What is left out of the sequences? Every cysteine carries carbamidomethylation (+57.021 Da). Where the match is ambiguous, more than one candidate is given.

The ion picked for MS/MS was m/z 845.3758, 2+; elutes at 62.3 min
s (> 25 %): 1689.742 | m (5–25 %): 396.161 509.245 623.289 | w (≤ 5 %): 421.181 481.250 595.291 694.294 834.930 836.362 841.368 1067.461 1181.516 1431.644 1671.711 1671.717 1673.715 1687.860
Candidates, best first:
  [-17.0265]-QFHINPEFCIGCGK - confident
PTMs: cyclisation to pyroglutamate on the N-terminus
Elemental formula: C75H108N20O21S2
Share of listed intensity explained: 92%
Bond coverage: 7 of 13
Precursor neutral mass: 1688.737 Da
Stretches of unproven order: Q1-F2, P6-E7, C9-I10, G11-K14
Fragment matches: {"b3": 396.161, "y4": 421.181, "a4": 481.250, "b4": 509.245, "a5": 595.291, "b5": 623.289, "y6": 694.294, "p-H2O^2+": 836.362, "y7": 841.368, "y9": 1067.461, "y10": 1181.516, "y12": 1431.644, "p": 1689.742}

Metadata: Proteins were proteolysed with trypsin.